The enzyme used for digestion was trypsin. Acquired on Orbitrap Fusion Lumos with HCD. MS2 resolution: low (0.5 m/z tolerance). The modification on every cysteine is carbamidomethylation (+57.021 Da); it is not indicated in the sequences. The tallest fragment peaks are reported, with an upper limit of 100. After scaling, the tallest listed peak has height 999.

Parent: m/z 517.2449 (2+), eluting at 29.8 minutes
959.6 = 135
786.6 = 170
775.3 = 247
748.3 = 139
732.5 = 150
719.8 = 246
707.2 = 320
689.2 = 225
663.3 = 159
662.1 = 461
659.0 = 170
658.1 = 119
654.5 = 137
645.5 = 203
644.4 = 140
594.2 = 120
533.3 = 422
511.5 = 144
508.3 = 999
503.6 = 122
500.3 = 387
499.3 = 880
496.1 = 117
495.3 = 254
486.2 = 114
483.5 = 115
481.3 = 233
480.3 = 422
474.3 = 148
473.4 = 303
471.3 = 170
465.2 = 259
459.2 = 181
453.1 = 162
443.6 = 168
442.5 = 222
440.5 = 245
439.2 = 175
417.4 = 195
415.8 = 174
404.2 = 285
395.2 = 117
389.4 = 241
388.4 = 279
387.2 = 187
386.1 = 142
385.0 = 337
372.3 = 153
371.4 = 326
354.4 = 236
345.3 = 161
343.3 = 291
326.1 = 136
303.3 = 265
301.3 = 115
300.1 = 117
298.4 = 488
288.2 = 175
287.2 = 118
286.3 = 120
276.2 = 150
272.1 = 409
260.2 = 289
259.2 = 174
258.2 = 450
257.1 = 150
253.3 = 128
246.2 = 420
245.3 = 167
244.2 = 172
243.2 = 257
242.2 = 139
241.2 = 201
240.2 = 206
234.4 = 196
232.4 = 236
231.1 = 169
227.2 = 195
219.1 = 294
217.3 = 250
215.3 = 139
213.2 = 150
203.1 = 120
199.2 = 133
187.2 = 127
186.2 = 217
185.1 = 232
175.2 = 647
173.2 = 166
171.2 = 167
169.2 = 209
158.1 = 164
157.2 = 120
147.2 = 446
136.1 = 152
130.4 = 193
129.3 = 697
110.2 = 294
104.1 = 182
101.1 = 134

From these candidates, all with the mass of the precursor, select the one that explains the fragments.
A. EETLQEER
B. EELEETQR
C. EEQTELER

B

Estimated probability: 0.99
Explained peaks: {"y1-H2O": 157.2, "y1": 175.2, "a2": 231.1, "y2": 303.3, "y3": 404.2, "precursor-H2O++": 508.3, "y4": 533.3, "y5": 662.1, "y5 isotope": 663.3, "y6": 775.3}